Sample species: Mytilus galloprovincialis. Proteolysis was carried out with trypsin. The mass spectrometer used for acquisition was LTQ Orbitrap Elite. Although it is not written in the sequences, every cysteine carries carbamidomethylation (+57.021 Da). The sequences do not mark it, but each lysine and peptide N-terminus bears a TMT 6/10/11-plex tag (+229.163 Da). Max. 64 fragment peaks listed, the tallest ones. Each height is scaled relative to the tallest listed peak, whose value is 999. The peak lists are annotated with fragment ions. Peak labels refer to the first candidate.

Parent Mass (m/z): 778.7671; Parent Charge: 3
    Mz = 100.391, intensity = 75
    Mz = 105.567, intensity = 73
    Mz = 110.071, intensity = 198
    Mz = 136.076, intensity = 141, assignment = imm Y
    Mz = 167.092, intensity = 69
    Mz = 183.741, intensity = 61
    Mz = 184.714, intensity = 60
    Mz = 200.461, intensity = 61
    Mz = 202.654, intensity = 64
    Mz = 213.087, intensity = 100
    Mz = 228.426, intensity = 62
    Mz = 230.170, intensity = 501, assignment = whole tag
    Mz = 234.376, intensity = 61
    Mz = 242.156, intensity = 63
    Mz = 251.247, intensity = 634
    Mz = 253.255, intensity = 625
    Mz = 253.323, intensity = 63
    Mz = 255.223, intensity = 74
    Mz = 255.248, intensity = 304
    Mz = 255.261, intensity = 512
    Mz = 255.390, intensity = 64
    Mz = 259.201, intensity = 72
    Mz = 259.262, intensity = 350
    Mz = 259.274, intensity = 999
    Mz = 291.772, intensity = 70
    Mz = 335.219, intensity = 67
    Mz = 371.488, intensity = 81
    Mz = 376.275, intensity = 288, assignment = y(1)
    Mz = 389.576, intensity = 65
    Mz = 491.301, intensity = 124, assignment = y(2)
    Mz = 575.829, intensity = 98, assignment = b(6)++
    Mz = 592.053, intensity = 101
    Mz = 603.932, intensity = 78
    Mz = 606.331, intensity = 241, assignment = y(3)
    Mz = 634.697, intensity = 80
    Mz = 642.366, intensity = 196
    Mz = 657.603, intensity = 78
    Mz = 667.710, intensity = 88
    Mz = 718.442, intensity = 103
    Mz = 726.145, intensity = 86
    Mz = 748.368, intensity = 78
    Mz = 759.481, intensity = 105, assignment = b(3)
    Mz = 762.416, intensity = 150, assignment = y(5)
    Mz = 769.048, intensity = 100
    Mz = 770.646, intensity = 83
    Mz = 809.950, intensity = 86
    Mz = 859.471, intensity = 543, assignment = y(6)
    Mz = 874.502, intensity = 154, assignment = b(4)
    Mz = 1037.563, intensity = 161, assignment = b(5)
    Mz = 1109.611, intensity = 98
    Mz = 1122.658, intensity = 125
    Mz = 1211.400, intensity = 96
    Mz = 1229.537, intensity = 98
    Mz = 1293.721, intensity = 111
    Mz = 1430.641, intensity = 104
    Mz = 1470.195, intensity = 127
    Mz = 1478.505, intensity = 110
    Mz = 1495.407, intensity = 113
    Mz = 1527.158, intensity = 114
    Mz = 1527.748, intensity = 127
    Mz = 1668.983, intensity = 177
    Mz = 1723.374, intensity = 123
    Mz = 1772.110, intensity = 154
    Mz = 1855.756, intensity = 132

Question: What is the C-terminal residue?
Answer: K = lysine.

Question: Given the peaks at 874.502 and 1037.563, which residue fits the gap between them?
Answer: gap=163.061; residue=tyrosine (Y); residue mass=163.063

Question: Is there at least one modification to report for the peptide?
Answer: No, none to report.

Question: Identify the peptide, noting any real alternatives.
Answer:
#1 GKDDYILPDPGVDDK, 99%